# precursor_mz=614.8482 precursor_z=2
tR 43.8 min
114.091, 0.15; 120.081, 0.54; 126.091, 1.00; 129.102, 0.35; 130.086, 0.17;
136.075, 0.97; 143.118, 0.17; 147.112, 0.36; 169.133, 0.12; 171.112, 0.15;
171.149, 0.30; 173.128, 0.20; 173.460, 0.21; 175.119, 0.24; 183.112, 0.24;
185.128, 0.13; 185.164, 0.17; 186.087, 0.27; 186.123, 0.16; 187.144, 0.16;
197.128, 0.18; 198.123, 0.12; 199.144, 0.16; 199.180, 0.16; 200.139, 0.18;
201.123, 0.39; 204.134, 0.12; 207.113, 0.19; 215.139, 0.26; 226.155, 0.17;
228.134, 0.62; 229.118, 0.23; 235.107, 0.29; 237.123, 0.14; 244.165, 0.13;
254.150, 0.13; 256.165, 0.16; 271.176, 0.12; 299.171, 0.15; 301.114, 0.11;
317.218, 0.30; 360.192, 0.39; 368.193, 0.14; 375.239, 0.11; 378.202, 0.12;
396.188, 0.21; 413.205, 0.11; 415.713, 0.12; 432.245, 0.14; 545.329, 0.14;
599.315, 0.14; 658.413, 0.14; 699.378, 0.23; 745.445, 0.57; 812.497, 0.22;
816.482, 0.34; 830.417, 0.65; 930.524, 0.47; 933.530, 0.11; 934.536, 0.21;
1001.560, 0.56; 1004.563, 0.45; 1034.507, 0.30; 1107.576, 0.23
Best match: AGVANASLLDGIK
Assignment confidence: 99%
Calculated mass: 1227.6823 Da
Mass error: -0.4 ppm
Cleavages seen: 9 of 12
Neutral mass: 1227.682 Da
Assigned peaks: 147.112 (y1); 317.218 (y3); 432.245 (y4); 545.329 (y5); 658.413 (y6); 745.445 (y7); 816.482 (y8); 930.524 (y9); 1001.560 (y10); 228.134 (b3); 299.171 (b4); 129.102 (y1-H2O); 130.086 (y1-NH3); 396.188 (b5-NH3); 200.139 (a3); 271.176 (a4)

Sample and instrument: Digestion was done with trypsin. Instrument: Orbitrap Fusion; fragmentation: HCD.